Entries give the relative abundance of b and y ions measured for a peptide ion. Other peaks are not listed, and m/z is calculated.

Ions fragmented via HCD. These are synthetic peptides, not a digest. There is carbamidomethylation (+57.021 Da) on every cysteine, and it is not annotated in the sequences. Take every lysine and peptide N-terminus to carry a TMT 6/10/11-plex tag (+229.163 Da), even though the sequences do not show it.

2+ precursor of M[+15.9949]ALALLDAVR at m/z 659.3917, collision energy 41
175.119 67 y1; 274.187 5 y2; 345.224 100 y3; 377.206 6 b1; 448.243 4 b2;
460.251 7 y4; 561.327 5 b3; 573.336 5 y5; 632.364 13 b4; 686.420 7 y6;
745.448 9 b5; 757.457 14 y7; 870.541 12 y8; 941.578 28 y9; 973.559 3 b7

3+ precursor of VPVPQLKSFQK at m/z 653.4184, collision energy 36
329.239 100 b1; 376.276 10 y1; 426.291 3 b2; 504.334 4 y2; 525.360 11 b3;
548.350 4 y5(2+); 604.892 4 y6(2+); 610.910 4 b7(2+); 651.403 3 y3; 654.426 3 b8(2+);
668.921 1 y7(2+); 717.448 50 y8(2+); 738.435 8 y4; 750.471 1 b5; 766.982 3 y9(2+);
791.990 1 b10(2+); 815.508 42 y10(2+); 1095.693 1 y5

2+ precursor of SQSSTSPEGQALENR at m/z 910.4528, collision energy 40
175.119 68 y1; 289.162 98 y2; 317.202 71 b1; 418.204 12 y3; 445.261 56 b2;
531.289 17 y4; 532.293 42 b3; 602.326 21 y5; 619.325 46 b4; 720.373 52 b5;
730.384 6 y6; 787.406 79 y7; 807.405 100 b6; 904.457 1 b7; 916.448 6 y8;
1013.501 48 y9; 1033.500 21 b8; 1090.521 15 b9; 1100.533 24 y10; 1201.581 16 y11;
1218.580 17 b10; 1288.613 16 y12; 1289.617 16 b11; 1375.645 18 y13; 1402.701 3 b12;
1503.703 7 y14; 1531.744 2 b13; 1645.787 8 b14

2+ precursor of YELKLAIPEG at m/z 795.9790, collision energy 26
302.135 15 y3; 393.234 1 b1; 415.219 2 y4; 522.276 1 b2; 553.355 4 b5(2+);
588.873 25 b6(2+); 645.415 100 b7(2+); 693.942 1 b8(2+); 758.463 8 b9(2+); 1176.739 3 b6;
1289.823 10 b7

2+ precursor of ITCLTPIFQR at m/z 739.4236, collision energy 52
175.119 100 y1; 303.178 14 y2; 343.254 86 b1; 444.302 57 b2; 450.246 8 y3;
563.330 1 y4; 604.333 67 b3; 660.383 9 y5; 717.417 24 b4; 761.430 1 y6;
818.464 10 b5; 874.515 2 y7

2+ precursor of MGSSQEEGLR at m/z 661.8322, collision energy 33
175.119 99 y1; 288.203 11 y2; 345.224 100 y3; 361.211 53 b1; 418.232 16 b2;
474.267 67 y4; 505.264 16 b3; 592.296 13 b4; 603.310 8 y5; 720.355 36 b5;
731.368 7 y6; 818.400 17 y7; 849.397 62 b6; 962.454 57 y9; 978.440 58 b7;
1035.461 47 b8; 1148.546 32 b9

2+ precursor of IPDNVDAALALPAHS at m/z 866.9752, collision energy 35
243.109 92 y2; 314.146 16 y3; 343.254 87 b1; 411.199 100 y4; 440.307 2 b2;
524.283 14 y5; 555.334 30 b3; 595.320 4 y6; 669.377 17 b4; 708.404 2 y7;
768.445 11 b5; 814.454 2 b14(2+); 883.472 30 b6; 954.509 17 b7; 965.505 2 y10;
1025.547 47 b8; 1138.631 26 b9; 1209.668 43 b10; 1322.752 19 b11; 1390.696 4 y14;
1490.842 2 b13

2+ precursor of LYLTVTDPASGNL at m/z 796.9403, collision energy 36
132.102 3 y1; 246.145 9 y2; 303.166 2 y3; 343.254 27 b1; 390.198 4 y4;
506.318 36 b2; 558.288 13 y6; 619.402 40 b3; 720.449 61 b4; 819.518 31 b5;
920.565 20 b6; 1035.592 100 b7; 1132.645 3 b8; 1203.682 5 b9

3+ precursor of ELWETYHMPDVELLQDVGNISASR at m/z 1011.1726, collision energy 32
175.119 4 y1; 262.151 2 y2; 333.188 3 y3; 359.213 4 b1; 420.220 9 y4;
472.297 5 b2; 533.304 4 y5; 594.798 100 b7(2+); 647.347 4 y6; 658.376 5 b3;
660.318 36 b8(2+); 704.369 20 y7; 766.358 20 b10(2+); 787.419 11 b4; 803.437 24 y8;
815.892 11 b11(2+); 856.944 4 y16(2+); 880.414 34 b12(2+); 888.466 23 b5; 918.464 20 y9;
922.465 3 y17(2+); 936.956 21 b13(2+); 993.498 9 b14(2+); 1046.522 27 y10; 1051.530 47 b6;
1057.527 4 b15(2+); 1115.040 7 b16(2+); 1159.607 18 y11; 1188.589 16 b7; 1272.691 9 y12;
1319.629 10 b8; 1401.733 6 y13; 1500.802 3 y14; 1615.829 2 y15; 1712.881 15 y16;
1843.922 2 y17

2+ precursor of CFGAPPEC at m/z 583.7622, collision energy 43
179.048 44 y1; 308.091 5 y2; 390.201 41 b1; 405.144 28 y3; 502.197 23 y4;
537.269 30 b2; 594.291 100 b3; 665.328 67 b4; 762.381 1 b5

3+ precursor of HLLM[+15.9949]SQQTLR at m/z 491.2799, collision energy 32
175.119 29 y1; 184.118 4 b1(2+); 240.660 15 b2(2+); 288.203 8 y2; 297.202 33 b3(2+);
367.229 73 b1; 370.720 38 b4(2+); 389.251 23 y3; 414.236 7 b5(2+); 440.221 3 y7(2+);
478.265 5 b6(2+); 480.313 100 b2; 517.309 48 y4; 542.295 2 b7(2+); 593.397 43 b3;
645.368 20 y5; 732.400 63 y6; 740.433 6 b4; 827.465 3 b5; 879.435 21 y7;
955.523 2 b6; 992.519 1 y8

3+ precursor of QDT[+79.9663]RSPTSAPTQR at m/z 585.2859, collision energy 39
175.119 90 y1; 303.178 12 y2; 358.229 17 b1; 429.227 10 y8(2+); 473.256 100 b2;
501.278 64 y4; 550.794 32 y10(2+); 572.315 25 y5; 659.347 45 y6; 760.395 30 y7;
857.448 67 y8; 944.480 48 y9

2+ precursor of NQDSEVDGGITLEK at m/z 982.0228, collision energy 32
344.213 24 b1; 376.276 59 y1; 472.272 19 b2; 505.318 28 y2; 587.299 85 b3;
618.402 19 y3; 674.331 11 b4; 719.450 36 y4; 803.373 36 b5; 832.534 7 y5;
889.556 8 y6; 902.442 22 b6; 946.577 99 y7; 1017.469 100 b7; 1061.604 28 y8;
1074.490 9 b8; 1131.512 20 b9; 1160.672 16 y9; 1244.596 21 b10; 1289.715 7 y10;
1345.643 9 b11; 1376.747 38 y11; 1458.727 7 b12; 1491.774 10 y12; 1587.770 16 b13;
1619.833 5 y13

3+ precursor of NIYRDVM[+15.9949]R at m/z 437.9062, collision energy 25
175.119 47 y1; 344.213 23 b1; 388.734 36 b4(2+); 421.223 25 y3; 446.248 91 b5(2+);
457.297 69 b2; 495.782 39 b6(2+); 536.250 31 y4; 569.300 100 b7(2+); 620.361 16 b3